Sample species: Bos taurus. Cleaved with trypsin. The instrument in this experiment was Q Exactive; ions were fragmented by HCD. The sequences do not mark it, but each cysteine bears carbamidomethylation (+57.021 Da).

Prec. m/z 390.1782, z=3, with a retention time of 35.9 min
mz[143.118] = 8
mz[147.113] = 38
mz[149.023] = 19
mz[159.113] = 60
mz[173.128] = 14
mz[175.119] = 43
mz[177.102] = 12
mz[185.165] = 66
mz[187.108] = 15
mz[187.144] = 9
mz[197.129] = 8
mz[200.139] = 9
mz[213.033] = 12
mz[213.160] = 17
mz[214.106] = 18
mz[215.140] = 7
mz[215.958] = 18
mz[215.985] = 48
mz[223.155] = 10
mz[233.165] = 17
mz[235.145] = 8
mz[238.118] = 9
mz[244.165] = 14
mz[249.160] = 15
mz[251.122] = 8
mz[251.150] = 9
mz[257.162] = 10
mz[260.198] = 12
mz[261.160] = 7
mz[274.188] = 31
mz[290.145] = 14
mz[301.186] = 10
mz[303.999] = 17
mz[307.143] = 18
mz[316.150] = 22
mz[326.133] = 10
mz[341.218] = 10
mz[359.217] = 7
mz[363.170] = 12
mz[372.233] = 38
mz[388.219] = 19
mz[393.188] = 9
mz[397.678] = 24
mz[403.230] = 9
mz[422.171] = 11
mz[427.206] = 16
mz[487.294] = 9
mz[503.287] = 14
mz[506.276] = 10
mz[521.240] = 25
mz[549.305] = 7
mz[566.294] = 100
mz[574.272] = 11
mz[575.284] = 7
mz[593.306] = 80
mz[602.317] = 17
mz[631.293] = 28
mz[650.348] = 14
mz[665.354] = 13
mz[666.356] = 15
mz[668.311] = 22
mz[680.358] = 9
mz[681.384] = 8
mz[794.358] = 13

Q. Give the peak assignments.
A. 175.12 y1, 214.11 y3++, 290.15 y2, 307.14 y5-H2O++, 316.15 y5++, 397.68 y6++, 427.21 y3, 574.27 y4, 631.29 y5, 794.36 y6

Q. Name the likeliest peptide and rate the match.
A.
1. M[+15.9949]NLYGFHDR, probability 0.99

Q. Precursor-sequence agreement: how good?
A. Theoretical m/z 390.1783; mass error -0.3 ppm.

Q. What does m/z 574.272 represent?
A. That peak, m/z 574.272, is y4: the last 4 residues (FHDR), charge 1+.

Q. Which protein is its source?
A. Tenascin XB (TNXB, A0AAA9RSG2), residues 1691 to 1699; it is shared, with other genes numbering 1.

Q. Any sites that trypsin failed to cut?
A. Missed sites: 0.